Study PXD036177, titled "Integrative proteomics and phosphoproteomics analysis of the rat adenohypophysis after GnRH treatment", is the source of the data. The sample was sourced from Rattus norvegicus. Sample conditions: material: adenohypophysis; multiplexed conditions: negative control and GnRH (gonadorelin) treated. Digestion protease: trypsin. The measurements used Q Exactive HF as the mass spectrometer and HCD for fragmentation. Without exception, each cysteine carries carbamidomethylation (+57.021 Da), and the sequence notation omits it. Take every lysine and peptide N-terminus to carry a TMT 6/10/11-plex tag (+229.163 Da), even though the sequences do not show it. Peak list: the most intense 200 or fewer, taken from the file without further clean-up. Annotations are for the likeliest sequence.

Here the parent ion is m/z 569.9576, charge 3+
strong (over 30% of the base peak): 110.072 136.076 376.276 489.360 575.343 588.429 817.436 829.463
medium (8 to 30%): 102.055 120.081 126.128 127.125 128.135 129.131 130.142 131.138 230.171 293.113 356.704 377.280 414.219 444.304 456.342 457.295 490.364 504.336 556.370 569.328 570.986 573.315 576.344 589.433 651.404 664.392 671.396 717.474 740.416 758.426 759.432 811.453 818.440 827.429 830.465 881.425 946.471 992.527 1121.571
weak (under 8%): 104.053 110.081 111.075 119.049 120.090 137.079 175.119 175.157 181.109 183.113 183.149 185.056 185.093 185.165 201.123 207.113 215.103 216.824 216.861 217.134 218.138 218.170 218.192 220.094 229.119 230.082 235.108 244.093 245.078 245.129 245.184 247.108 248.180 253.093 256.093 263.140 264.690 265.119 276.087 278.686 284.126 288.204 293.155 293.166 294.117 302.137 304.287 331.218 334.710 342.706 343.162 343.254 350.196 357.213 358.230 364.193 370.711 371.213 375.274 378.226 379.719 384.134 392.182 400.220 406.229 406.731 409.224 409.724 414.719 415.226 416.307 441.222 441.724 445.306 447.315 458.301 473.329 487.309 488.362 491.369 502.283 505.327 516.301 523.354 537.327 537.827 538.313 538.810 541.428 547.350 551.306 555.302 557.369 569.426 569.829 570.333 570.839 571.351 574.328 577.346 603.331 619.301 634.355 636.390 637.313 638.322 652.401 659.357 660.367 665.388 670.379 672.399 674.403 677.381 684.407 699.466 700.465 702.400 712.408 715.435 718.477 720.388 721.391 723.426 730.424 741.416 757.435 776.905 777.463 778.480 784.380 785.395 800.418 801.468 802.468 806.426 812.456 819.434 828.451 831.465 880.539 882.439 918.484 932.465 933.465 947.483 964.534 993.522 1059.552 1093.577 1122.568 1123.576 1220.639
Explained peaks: 263.140 = y2 +PF | 637.313 = y5 +AM[Oxidation]R | 784.380 = y6 +F | 441.222 = y7++ +P | 331.218 = b1 +T | 444.304 = b2 +I | 575.343 = b3 +M | 712.408 = b4 +H | 356.704 = b4++ | 827.429 = b5 +D | 414.219 = b5++ | 245.129 = y2-H2O | 573.315 = y5-CH4SO | 720.388 = y6-CH4SO | 817.436 = y7-CH4SO | 409.224 = y7-CH4SO++ | 932.465 = y8-CH4SO | 416.307 = a2 | 547.350 = a3 | 684.407 = a4 | 384.134 = internal-MHD | 619.301 = internal-PFAM[Oxidation]R | 104.053 = imm M | 110.072 = imm H | 120.081 = imm F | 230.171 = whole tag | 126.128 = reporter | 127.125 = reporter | 128.135 = reporter | 129.131 = reporter | 130.142 = reporter | 131.138 = reporter | 111.075 = imm H iso1 | 409.724 = y7-CH4SO++ iso1 | 414.719 = b5++ iso1 | 441.724 = y7++ iso1 | 445.306 = b2 iso1 | 576.344 = b3 iso1 | 577.346 = b3 iso2 | 638.322 = y5 iso1 | 721.391 = y6-CH4SO iso1 | 818.440 = y7-CH4SO iso1 | 933.465 = y8-CH4SO iso1
Possible sequences:
* TIMHDPFAM[Oxidation]RPF	confident, 99%
Mods: oxidation on M9 | Precursor mass error: +2.0 ppm | Cleavages seen: 8 of 11 | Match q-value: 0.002 | Precursor neutral mass: 1706.851 Da | Order not shown by the fragments: A8-R10, P11-F12